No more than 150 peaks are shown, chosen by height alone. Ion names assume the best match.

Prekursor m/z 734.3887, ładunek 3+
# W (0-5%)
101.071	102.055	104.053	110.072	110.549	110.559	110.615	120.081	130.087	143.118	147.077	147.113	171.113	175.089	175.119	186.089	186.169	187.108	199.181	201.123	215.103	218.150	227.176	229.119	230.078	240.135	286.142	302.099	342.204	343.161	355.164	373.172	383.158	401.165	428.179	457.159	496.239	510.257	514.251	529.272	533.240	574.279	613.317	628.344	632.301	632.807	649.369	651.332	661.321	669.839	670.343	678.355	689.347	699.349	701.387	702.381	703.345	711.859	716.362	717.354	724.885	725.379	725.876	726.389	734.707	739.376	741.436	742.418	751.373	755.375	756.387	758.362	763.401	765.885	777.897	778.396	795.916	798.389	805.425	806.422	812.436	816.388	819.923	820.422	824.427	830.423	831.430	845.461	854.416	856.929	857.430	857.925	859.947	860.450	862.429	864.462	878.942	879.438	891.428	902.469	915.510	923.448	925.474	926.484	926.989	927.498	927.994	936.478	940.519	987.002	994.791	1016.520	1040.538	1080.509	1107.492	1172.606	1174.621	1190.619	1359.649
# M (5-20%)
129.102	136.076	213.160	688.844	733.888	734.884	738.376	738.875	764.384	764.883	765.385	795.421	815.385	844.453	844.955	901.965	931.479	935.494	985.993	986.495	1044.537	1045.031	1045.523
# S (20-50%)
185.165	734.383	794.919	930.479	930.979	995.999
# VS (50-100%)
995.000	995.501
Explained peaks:
| m/z | ion |
|---|---|
| 175.12 | y1 |
| 574.28 | y6 |
| 758.36 | y8 |
| 815.39 | y9 |
| 1107.49 | y11 |
| 632.30 | y12²⁺ |
| 688.84 | y13²⁺ |
| 738.38 | y14²⁺ |
| 794.92 | y15²⁺ |
| 844.45 | y16²⁺ |
| 901.97 | y17²⁺ |
| 930.48 | y18²⁺ |
| 995.00 | y19²⁺ |
| 1044.54 | y20²⁺ |
| 213.16 | b2 |
| 342.20 | b3 |
| 514.25 | b5 |
| 613.32 | b6 |
| 1359.65 | y13-NH3 |
| 985.99 | y19-H2O²⁺ |
| 496.24 | b5-H2O |
| 185.17 | a2 |
| 734.38 | precursor³⁺ |
| 187.11 | int(DV-CO) |
| 201.12 | int(VE-CO) |
| 215.10 | int(DV) |
| 229.12 | int(VE) |
| 286.14 | int(VEG) |
| 302.10 | int(EGD) |
| 401.17 | int(VEGD) |
| 102.06 | immonium E |
| 104.05 | immonium M |
| 136.08 | immonium Y |
| 186.17 | a2 13C |
| 632.81 | y12²⁺ 13C |
| 689.35 | y13²⁺ 13C |
| 738.88 | y14²⁺ 13C |
| 739.38 | y14²⁺ 13C2 |
| 795.42 | y15²⁺ 13C |
| 795.92 | y15²⁺ 13C2 |
| 816.39 | y9 13C |
| 844.96 | y16²⁺ 13C |
| 845.46 | y16²⁺ 13C2 |
| 902.47 | y17²⁺ 13C |
| 930.98 | y18²⁺ 13C |
| 931.48 | y18²⁺ 13C2 |
| 986.50 | y19-H2O²⁺ 13C |
| 987.00 | y19-H2O²⁺ 13C2 |
| 995.50 | y19²⁺ 13C |
| 996.00 | y19²⁺ 13C2 |
| 1045.03 | y20²⁺ 13C |
Ranking:
- IVEGDVIVIRYEGPSGGPGMR [99%]
PTMs: none
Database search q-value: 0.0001
From protein: Dihydroxy-acid dehydratase (ilvD, Q6M0F3)
Organism: Methanococcus maripaludis
Precursor neutral mass: 2200.144 Da

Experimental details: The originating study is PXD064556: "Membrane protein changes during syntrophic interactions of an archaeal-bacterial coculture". The study's record names Nitratidesulfovibrio vulgaris str. Hildenborough and Methanococcus maripaludis S2. Conditions of this sample: treatment: monoculture; material: whole cells; medium: CCMA medium, anaerobic, 37 °C; time: stationary phase. The digestion used trypsin. MS2 spectra: HCD, acquired on Orbitrap Exploris 480.